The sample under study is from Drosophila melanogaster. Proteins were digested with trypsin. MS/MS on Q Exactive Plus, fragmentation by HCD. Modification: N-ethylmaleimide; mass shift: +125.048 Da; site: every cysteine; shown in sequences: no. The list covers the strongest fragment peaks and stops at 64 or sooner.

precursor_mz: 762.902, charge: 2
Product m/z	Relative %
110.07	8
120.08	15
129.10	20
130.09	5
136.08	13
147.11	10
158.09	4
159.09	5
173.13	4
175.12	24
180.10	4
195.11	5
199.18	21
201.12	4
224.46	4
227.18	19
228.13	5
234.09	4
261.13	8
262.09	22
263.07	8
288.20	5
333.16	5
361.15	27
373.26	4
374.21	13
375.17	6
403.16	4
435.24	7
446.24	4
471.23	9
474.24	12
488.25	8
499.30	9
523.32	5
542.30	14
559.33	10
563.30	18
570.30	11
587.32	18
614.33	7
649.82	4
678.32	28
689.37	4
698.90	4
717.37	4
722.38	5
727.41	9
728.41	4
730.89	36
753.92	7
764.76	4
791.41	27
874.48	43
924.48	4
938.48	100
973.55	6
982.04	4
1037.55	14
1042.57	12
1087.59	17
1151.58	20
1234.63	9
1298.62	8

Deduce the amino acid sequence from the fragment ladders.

Precursor m/z 762.902, charge 2+, neutral mass 1523.789 Da.

Stepping through the y ions from the C-terminus, beginning from water plus a proton (19.018):
y1 175.12: +156.10 = R
y2 288.20: +113.08 = L/I
y3 435.24: +147.04 = M(+15.99)
y4 563.30: +128.06 = Q
y5 678.32: +115.02 = D
y6 791.41: +113.09 = L/I
y7 938.48: +147.07 = F
y8 1037.55: +99.07 = V
y9 1151.58: +114.03 = N
y10 1298.62: +147.04 = M(+15.99)
From the final y ion to the whole peptide (MH+): 226.18 = perhaps L/I + L/I

Here is the b series, read from the N-terminus and starting from a proton (1.007):
b2 227.18: +226.17 = perhaps L/I + L/I
b3 374.21: +147.03 = M(+15.99)
b4 488.25: +114.04 = N
b5 587.32: +99.07 = V

The steps fix [226.17]M(ox)NVFLDQM(ox)LR, where a mass stands for residues that they leave open. Read L as L or I.

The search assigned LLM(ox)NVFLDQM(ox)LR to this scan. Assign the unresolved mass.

LL weighs 226.168, for the gap of 226.17.
Its calculated mass is 1523.784 Da, and the precursor gives 1523.789.

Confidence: confident, 99%
Ion assignments: F immonium at 120.08, y(1)-NH3+ at 158.09, y(1)+ at 175.12, a(2)+ at 199.18, b(2)+ at 227.18, int M(ox)N-CO at 234.09, int LM(ox) at 261.13, int M(ox)N at 262.09, y(2)+ at 288.20, int M(ox)NV at 361.15, b(3)+ at 374.21, int LM(ox)N at 375.17, y(3)+ at 435.24, b(4)-NH3+ at 471.23, int LM(ox)NV at 474.24, b(4)+ at 488.25, y(4)-CH4SO+ at 499.30, b(5)-CH4SO+ at 523.32, a(5)+ at 559.33, y(4)+ at 563.30, b(5)-NH3+ at 570.30, b(5)+ at 587.32, y(5)-CH4SO+ at 614.33, y(10)++ at 649.82, y(5)+ at 678.32, b(6)-NH3+ at 717.37, y(6)-CH4SO+ at 727.41, y(6)+ at 791.41, y(7)-CH4SO+ at 874.48, y(7)+ at 938.48, y(8)-CH4SO+ at 973.55, y(8)+ at 1037.55, y(9)-CH4SO+ at 1087.59, y(9)+ at 1151.58, y(10)-CH4SO+ at 1234.63, y(10)+ at 1298.62